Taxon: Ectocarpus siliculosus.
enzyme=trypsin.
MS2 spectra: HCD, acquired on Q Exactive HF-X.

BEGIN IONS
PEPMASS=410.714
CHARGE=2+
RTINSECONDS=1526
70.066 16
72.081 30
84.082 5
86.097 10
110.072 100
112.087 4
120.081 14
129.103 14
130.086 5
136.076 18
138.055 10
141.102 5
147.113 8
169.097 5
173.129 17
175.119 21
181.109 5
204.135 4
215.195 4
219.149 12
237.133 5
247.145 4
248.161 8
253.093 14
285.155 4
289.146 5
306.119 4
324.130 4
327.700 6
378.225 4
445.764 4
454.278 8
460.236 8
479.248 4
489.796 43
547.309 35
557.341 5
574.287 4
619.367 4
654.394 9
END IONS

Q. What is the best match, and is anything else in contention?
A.
1) VFNPDTK, probability 0.98

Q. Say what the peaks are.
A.
P immonium	70.066
V immonium	72.081
K-NH3 immonium	84.082
F immonium	120.081
y1-H2O+	129.103
y1-NH3+	130.086
y1+	147.113
a2+	219.149
b2+	247.145
y2+	248.161
y4+	460.236
y5+	574.287

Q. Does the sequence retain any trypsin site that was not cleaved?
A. No missed cleavages.

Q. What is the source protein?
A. Ribosomal protein L2 (rpl2, E6ZER9), residues 75 to 81.